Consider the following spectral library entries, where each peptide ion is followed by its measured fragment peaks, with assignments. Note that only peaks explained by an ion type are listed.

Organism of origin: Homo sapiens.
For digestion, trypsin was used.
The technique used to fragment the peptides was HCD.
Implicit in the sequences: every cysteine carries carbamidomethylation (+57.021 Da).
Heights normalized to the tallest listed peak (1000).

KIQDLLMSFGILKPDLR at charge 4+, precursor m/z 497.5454
• 104.054 → 318 <M immonium>
• 120.082 → 358 <F immonium>
• 175.120 → 102 <y1>
• 207.114 → 180 <int(SF-CO)>
• 235.109 → 57 <int(SF)>
• 242.187 → 95 <b2>
• 288.205 → 1000 <y2>
• 292.131 → 146 <int(SFG)>
• 357.178 → 122 <int(IQD)>
• 371.239 → 59 <y6 2+>
• 405.215 → 79 <int(SFGI)>
• 456.290 → 271 <y8 2+>
• 467.262 → 55 <b4-H2O>
• 470.263 → 62 <int(IQDL)>
• 485.275 → 318 <b4>
• 500.286 → 348 <y4>
• 529.826 → 138 <y9 2+>
• 570.366 → 63 <a5>
• 573.341 → 366 <y10 2+>
• 580.349 → 59 <b5-H2O>
• 598.360 → 452 <b5>
• 628.380 → 221 <y5>
• 629.858 → 60 <y11-H2O 2+>
• 638.861 → 346 <y11 2+>
• 683.447 → 58 <a6>
• 711.444 → 306 <b6>
• 741.464 → 347 <y6>
• 911.576 → 148 <y8>
Confidence: 99%

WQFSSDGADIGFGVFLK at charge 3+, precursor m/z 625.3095
• 120.081 → 189 <F immonium>
• 147.113 → 49 <y1>
• 159.091 → 120 <W immonium>
• 244.092 → 37 <int(DGA)>
• 260.196 → 59 <y2>
• 298.118 → 47 <b2-NH3>
• 304.165 → 99 <int(FGV)>
• 315.144 → 150 <b2>
• 361.188 → 44 <int(GFGV)>
• 407.265 → 156 <y3>
• 462.216 → 105 <b3>
• 563.352 → 245 <y5>
• 710.428 → 257 <y6>
• 751.296 → 42 <b6>
• 767.446 → 1000 <y7>
• 808.324 → 47 <b7>
• 880.526 → 58 <y8>
• 994.387 → 310 <b9>
• 995.566 → 46 <y9>
Confidence: 99%

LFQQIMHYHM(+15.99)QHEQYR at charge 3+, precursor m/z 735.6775
• 110.072 → 158 <H immonium>
• 120.081 → 1000 <F immonium>
• 136.076 → 229 <Y immonium>
• 175.120 → 214 <y1>
• 233.165 → 668 <a2>
• 257.124 → 195 <int(QQ)>
• 261.160 → 182 <b2>
• 572.748 → 92 <y8 2+>
• 595.285 → 88 <y4>
• 722.813 → 254 <y10 2+>
• 788.334 → 766 <y11 2+>
• 844.880 → 602 <y12 2+>
• 860.403 → 174 <y6>
• 899.904 → 213 <y13-H2O 2+>
• 900.395 → 659 <y13-NH3 2+>
• 908.903 → 317 <y13 2+>
• 963.929 → 192 <y14-H2O 2+>
• 964.421 → 628 <y14-NH3 2+>
• 972.930 → 220 <y14 2+>
• 1007.445 → 208 <y7>
• 1046.461 → 151 <y15 2+>
• 1144.510 → 162 <y8>
Confidence: 99%